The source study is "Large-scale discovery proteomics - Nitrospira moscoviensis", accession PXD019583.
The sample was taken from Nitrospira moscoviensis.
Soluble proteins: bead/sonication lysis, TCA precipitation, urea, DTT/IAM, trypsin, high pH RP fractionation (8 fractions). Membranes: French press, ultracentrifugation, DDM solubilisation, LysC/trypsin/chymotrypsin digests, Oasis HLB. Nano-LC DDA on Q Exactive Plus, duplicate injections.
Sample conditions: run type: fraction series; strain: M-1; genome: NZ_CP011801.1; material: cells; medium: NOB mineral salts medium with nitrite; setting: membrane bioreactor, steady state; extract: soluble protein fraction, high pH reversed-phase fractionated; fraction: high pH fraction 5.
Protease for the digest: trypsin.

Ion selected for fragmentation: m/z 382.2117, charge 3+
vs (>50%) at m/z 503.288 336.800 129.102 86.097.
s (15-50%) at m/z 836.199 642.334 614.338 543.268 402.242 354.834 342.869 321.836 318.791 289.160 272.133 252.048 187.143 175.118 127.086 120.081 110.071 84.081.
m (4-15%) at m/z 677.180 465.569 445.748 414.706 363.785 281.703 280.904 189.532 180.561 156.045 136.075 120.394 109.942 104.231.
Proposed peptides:
1) AMRPSVTLNR [0.99]
Precursor mass error: -4.4 ppm
Explained intensity: 37%
Backbone bonds with an ion: 5 of 9
Taxon: Nitrospira moscoviensis
Neutral mass: 1143.613 Da
Residues whose order the peaks leave open: A1-S5
Assignments: 86.097 = L/I immonium | 503.288 = y4+ | 175.118 = y1+ | 402.242 = y3+ | 543.268 = b5+ | 614.338 = a6+ | 289.160 = y2+ | 272.133 = y2-NH3+ | 642.334 = b6+